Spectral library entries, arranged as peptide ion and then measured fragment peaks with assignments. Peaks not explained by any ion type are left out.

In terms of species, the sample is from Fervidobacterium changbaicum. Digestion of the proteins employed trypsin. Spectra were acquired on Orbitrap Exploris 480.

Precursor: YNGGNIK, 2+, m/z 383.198
Masse 602.326, Int. 17 [y6+]
Masse 585.299, Int. 15 [y6-NH3+]
Masse 488.283, Int. 15 [y5+]
Masse 431.262, Int. 2 [y4+]
Masse 374.240, Int. 1 [y3+]
Masse 343.136, Int. 6 [internal NGGN]
Masse 278.113, Int. 2 [b2+]
Masse 261.088, Int. 3 [b2-NH3+]
Masse 260.197, Int. 4 [y2+]
Masse 250.120, Int. 2 [a2+]
Masse 242.186, Int. 1 [y2-H2O+]
Masse 229.093, Int. 9 [internal NGG]
Masse 172.072, Int. 2 [internal NG]
Masse 147.113, Int. 6 [y1+]
Masse 136.076, Int. 100 [Imm-Y]
Masse 130.086, Int. 3 [y1-NH3+]
Masse 129.102, Int. 7 [y1-H2O+]
Estimated probability: 99%

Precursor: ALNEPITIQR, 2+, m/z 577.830
Masse 970.531, Int. 28 [y8+]
Masse 953.500, Int. 10 [y8-NH3+]
Masse 727.445, Int. 100 [y6+]
Masse 630.391, Int. 9 [y5+]
Masse 517.311, Int. 14 [y4+]
Masse 364.227, Int. 8 [y6++]
Masse 299.172, Int. 16 [b3+]
Masse 185.128, Int. 20 [b2+]
Masse 175.119, Int. 30 [y1+]
Masse 157.133, Int. 39 [a2+]
Estimated probability: 99%

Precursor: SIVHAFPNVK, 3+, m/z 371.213
Masse 675.382, Int. 26 [y6+]
Masse 604.351, Int. 10 [y5+]
Masse 457.276, Int. 33 [y4+]
Masse 456.261, Int. 12 [y8++]
Masse 437.250, Int. 56 [b4+]
Masse 406.725, Int. 39 [y7++]
Masse 246.180, Int. 8 [y2+]
Masse 201.124, Int. 14 [b2+]
Masse 173.128, Int. 98 [a2+]
Masse 147.113, Int. 24 [y1+]
Masse 130.086, Int. 14 [y1-NH3+]
Masse 129.102, Int. 57 [y1-H2O+]
Masse 120.081, Int. 100 [Imm-F]
Estimated probability: 99%

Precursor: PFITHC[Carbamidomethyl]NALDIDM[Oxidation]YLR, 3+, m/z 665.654
Masse 1169.561, Int. 32 [b10+]
Masse 990.529, Int. 34 [y8-CH4SO+]
Masse 941.437, Int. 100 [b8+]
Masse 877.437, Int. 83 [y7-CH4SO+]
Masse 870.400, Int. 25 [b7+]
Masse 762.416, Int. 44 [y6-CH4SO+]
Masse 713.334, Int. 48 [y5+]
Masse 598.304, Int. 18 [y4+]
Masse 534.307, Int. 29 [y4-CH4SO+]
Masse 471.216, Int. 50 [b8++]
Masse 436.197, Int. 35 [b7++ isotope]
Masse 435.700, Int. 35 [b7++]
Masse 378.675, Int. 18 [b6++]
Masse 245.128, Int. 60 [b2+]
Masse 217.133, Int. 87 [a2+]
Masse 175.119, Int. 42 [y1+]
Masse 136.075, Int. 67 [Imm-Y]
Masse 133.043, Int. 23 [Imm-C(cam)]
Masse 120.081, Int. 64 [Imm-F]
Estimated probability: 99%

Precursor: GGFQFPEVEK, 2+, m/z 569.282
Masse 876.440, Int. 5 [y7+]
Masse 859.419, Int. 12 [y7-NH3+]
Masse 748.389, Int. 28 [y6+]
Masse 601.318, Int. 39 [y5+]
Masse 504.267, Int. 4 [y4+]
Masse 455.212, Int. 6 [internal PEVE]
Masse 429.722, Int. 5 [y7-H2O++]
Masse 390.176, Int. 4 [b4+]
Masse 375.222, Int. 9 [y3+]
Masse 374.170, Int. 4 [internal FPE]
Masse 326.172, Int. 9 [internal PEV]
Masse 276.135, Int. 9 [internal FQ]
Masse 262.119, Int. 11 [b3+]
Masse 258.146, Int. 6 [y2-H2O+]
Masse 248.141, Int. 4 [internal FQ-CO]
Masse 227.102, Int. 10 [internal PE]
Masse 147.113, Int. 9 [y1+]
Masse 130.086, Int. 5 [y1-NH3+]
Masse 129.102, Int. 13 [y1-H2O+]
Masse 120.081, Int. 100 [Imm-F]
Estimated probability: 99%